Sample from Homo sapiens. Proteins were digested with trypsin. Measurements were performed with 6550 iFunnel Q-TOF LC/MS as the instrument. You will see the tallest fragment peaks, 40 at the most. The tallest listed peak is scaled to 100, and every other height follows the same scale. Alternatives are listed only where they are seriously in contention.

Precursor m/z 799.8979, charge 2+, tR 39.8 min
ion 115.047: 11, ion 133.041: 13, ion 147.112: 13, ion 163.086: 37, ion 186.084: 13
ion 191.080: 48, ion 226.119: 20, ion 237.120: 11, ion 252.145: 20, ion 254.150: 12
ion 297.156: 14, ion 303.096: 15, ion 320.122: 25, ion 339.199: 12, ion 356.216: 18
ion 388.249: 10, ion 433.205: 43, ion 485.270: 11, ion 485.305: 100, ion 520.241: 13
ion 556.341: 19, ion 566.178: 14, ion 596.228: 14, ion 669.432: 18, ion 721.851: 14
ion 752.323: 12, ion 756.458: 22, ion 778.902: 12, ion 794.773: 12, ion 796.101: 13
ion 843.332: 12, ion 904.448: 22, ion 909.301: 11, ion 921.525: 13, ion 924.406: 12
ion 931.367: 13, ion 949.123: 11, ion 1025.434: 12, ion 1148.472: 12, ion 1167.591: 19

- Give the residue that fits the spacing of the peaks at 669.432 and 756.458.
  Spacing 87.026 -> serine (S), residue mass 87.032.

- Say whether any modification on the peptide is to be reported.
  Yes. Mods: carbamylation on the N-terminus and carbamidomethylation on C5.

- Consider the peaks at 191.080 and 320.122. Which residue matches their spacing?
  The residue mass of glutamate (E) is 129.043, which matches the gap of 129.042.

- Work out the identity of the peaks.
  {"147.112": "y1", "388.249": "y3", "485.305": "y4", "556.341": "y5", "669.432": "y6", "756.458": "y7", "191.080": "b1", "320.122": "b2", "433.205": "b3", "520.241": "b4", "843.332": "b6", "1025.434": "b8-H2O", "163.086": "a1", "226.119": "int PQ", "297.156": "int APQ", "339.199": "int PQI", "133.041": "immonium C(cam)"}

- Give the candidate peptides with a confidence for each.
  [+43.0058]-FELSC[+57.0215]YSLAPQIK
Confidence in the match: 90%